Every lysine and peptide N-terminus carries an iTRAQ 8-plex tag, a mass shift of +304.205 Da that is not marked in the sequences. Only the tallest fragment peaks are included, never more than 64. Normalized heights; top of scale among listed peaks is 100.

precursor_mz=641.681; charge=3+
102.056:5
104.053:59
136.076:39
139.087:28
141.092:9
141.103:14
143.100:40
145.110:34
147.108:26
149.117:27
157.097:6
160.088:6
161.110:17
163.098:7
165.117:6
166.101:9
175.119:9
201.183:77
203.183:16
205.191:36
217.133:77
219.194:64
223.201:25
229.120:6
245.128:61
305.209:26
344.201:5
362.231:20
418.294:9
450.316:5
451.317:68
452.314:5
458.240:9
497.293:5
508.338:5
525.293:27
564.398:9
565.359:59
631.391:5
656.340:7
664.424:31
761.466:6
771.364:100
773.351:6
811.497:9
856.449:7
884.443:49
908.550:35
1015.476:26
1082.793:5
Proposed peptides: {"GYMDLMPFVNK": 0.99}
Molecular formula: C74[13C]14H139N19[15N]2O22S2; Intensity explained: 58%; Bonds covered: 10 of 10; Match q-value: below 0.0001; Precursor neutral mass: 1922.021 Da; Residues the ladder does not order: none
Peak annotations:
102.056:5 n/a
104.053:59 Imm-M
136.076:39 Imm-Y
139.087:28 n/a
141.092:9 n/a
141.103:14 n/a
143.100:40 n/a
145.110:34 n/a
147.108:26 n/a
149.117:27 n/a
157.097:6 n/a
160.088:6 n/a
161.110:17 n/a
163.098:7 n/a
165.117:6 n/a
166.101:9 n/a
175.119:9 n/a
201.183:77 n/a
203.183:16 n/a
205.191:36 n/a
217.133:77 int. PF-CO
219.194:64 n/a
223.201:25 n/a
229.120:6 n/a
245.128:61 int. PF
305.209:26 whole tag
344.201:5 n/a
362.231:20 b1+
418.294:9 n/a
450.316:5 n/a
451.317:68 y1+
452.314:5 n/a
458.240:9 int. PFVN
497.293:5 a2+
508.338:5 n/a
525.293:27 b2+
564.398:9 n/a
565.359:59 y2+
631.391:5 n/a
656.340:7 b3+
664.424:31 y3+
761.466:6 n/a
771.364:100 b4+
773.351:6 n/a
811.497:9 y4+
856.449:7 a5+
884.443:49 b5+
908.550:35 y5+
1015.476:26 b6+
1082.793:5 n/a

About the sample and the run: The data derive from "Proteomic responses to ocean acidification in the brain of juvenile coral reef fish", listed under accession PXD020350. Species of origin: Acanthochromis polyacanthus. The protease here was trypsin. Source instrument: Q Exactive HF.